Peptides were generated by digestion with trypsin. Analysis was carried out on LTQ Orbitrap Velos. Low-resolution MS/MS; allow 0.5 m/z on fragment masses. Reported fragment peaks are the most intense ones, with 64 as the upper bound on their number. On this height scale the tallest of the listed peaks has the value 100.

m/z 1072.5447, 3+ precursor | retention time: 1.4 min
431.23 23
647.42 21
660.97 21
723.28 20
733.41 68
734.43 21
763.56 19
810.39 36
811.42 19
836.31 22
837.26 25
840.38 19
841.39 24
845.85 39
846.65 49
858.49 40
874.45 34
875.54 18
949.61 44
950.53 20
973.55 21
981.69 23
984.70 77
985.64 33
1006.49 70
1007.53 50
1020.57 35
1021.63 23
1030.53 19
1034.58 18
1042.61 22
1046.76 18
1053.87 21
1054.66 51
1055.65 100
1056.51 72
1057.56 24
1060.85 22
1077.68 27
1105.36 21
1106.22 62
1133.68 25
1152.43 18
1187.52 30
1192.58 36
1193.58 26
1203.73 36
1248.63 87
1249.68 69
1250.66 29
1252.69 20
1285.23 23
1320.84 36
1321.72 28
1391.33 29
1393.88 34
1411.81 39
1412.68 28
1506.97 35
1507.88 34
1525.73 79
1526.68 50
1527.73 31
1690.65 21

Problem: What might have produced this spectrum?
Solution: GSERPPVLLALDYNPTGDKDAPVYAC[+57.0215]LVGK
Reliability: very strong

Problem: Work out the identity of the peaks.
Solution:
y6: 647.42
y12^2: 660.97
b7: 723.28
b14^2: 763.56
y7: 810.39
y7+i: 811.42
b8: 836.31
y16^2: 845.85
b9: 949.61
b9+i: 950.53
y27^3: 981.69
y18^2: 984.70
y9: 1006.49
y9+i: 1007.53
b10: 1020.57
b10+i: 1021.63
y29^3: 1053.87
y10: 1077.68
b21^2: 1105.36
b11: 1133.68
y11: 1192.58
y11+i: 1193.58
b23^2: 1203.73
b12: 1248.63
b12+i: 1249.68
b24^2: 1285.23
b25^2: 1320.84
y26^2: 1393.88
b13: 1411.81
b13+i: 1412.68
b28^2: 1506.97
b14: 1525.73
b14+i: 1526.68